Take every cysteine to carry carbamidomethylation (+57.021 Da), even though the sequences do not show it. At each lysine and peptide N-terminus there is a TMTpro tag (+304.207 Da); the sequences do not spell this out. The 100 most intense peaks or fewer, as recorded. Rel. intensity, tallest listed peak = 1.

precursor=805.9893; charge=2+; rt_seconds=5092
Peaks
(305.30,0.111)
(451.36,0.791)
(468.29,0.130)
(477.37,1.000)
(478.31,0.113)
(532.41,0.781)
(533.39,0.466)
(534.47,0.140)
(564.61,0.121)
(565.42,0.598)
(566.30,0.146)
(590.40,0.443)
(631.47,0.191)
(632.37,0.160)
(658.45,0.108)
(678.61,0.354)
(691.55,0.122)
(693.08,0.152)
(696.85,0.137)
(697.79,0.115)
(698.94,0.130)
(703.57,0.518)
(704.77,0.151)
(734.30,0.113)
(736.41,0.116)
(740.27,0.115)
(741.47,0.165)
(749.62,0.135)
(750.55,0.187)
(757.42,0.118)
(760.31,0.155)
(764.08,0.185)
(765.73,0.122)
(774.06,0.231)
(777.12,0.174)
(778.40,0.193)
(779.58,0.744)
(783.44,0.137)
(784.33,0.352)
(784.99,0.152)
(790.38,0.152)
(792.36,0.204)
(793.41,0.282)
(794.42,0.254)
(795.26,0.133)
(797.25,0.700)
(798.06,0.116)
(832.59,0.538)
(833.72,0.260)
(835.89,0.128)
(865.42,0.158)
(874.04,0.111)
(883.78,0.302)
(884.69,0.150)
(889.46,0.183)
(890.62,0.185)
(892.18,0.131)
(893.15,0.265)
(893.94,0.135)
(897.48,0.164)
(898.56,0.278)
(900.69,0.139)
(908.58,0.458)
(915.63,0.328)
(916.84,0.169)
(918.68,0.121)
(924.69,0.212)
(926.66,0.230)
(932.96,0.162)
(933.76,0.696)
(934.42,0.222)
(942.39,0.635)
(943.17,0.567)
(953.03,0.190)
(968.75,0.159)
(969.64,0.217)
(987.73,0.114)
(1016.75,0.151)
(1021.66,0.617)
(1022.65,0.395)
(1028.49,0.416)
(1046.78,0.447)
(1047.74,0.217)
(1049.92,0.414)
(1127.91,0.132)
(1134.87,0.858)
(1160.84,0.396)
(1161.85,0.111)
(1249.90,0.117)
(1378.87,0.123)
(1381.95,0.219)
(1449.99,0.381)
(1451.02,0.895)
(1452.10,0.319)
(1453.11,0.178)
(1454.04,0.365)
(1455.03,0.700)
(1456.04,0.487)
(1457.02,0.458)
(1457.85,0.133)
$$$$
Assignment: GDILETLNK - 99%
Backbone bonds with an ion: 8 of 8
Organism: Homo sapiens
Observed mass: 1609.964 Da
Peak annotations: 451.36 = y1 | 477.37 = b2 | 478.31 = b2+i | 565.42 = y2 | 566.30 = y2+i | 590.40 = b3 | 678.61 = y3 | 703.57 = b4 | 704.77 = b4+i | 779.58 = y4 | 797.25 = parent-18(2+) | 832.59 = b5 | 833.72 = b5+i | 890.62 = y5-18 | 908.58 = y5 | 915.63 = b6-18 | 933.76 = b6 | 1021.66 = y6 | 1022.65 = y6+i | 1046.78 = b7 | 1047.74 = b7+i | 1134.87 = y7 | 1160.84 = b8 | 1161.85 = b8+i | 1249.90 = y8

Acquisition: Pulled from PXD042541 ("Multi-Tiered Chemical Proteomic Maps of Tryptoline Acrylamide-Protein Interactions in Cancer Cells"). organism=Homo sapiens. The sample: strain: Ramos; material: cells. Protein cleavage by trypsin. Fragmentation technique: CID. MS2 resolution: low (0.5 m/z tolerance).